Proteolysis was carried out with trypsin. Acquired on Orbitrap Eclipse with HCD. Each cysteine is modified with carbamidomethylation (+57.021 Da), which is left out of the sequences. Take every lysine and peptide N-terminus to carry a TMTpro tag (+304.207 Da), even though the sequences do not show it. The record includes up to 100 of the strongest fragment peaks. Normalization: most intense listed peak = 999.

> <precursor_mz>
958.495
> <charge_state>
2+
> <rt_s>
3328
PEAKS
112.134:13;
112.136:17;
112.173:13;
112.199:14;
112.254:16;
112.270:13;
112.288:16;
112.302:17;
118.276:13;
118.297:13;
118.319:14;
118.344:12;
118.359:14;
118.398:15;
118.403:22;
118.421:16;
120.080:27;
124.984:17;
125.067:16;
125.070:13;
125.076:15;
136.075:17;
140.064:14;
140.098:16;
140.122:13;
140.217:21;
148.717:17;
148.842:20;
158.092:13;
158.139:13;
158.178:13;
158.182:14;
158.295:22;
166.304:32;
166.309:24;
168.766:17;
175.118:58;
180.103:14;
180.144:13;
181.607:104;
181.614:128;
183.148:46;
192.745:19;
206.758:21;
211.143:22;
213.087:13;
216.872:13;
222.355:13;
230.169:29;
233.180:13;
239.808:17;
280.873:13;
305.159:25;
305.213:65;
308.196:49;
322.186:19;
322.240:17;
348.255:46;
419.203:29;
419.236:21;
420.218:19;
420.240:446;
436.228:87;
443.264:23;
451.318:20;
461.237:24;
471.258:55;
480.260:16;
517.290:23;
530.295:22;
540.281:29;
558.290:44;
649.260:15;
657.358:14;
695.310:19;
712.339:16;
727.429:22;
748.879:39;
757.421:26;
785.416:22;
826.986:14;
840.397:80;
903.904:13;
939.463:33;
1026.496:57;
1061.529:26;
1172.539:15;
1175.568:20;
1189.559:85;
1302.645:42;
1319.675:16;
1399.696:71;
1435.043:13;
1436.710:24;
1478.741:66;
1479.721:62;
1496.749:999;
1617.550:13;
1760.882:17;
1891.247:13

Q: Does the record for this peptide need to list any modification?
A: No, there is none to report.

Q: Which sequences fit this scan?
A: DPPIYSVGAFENFR - confident, 99%

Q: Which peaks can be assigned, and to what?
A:
* 1496.749 = y13
* 420.240 = b1
* 436.228 = y3
* 1189.559 = y10
* 840.397 = y7
* 1399.696 = y12
* 1478.741 = y13-H2O
* 305.213 = tag ion
* 1479.721 = y13-NH3
* 175.118 = y1
* 1026.496 = y9
* 471.258 = int. PPIY
* 308.196 = int. PPI
* 183.148 = int. PI-CO
* 558.290 = int. PPIYS
* 1302.645 = y11
* 748.879 = y13 2+
* 939.463 = y8
* 419.203 = y3-NH3
* 120.080 = immonium F
* 305.159 = y2-NH3
* 461.237 = int. PIYS
* 517.290 = b2
* 211.143 = int. PI
* 727.429 = b4
* 695.310 = y5-NH3
* 322.186 = y2
* 136.075 = immonium Y
* 712.339 = y5
* 1172.539 = y10-NH3
* 657.358 = int. PPIYSV
* 158.092 = y1-NH3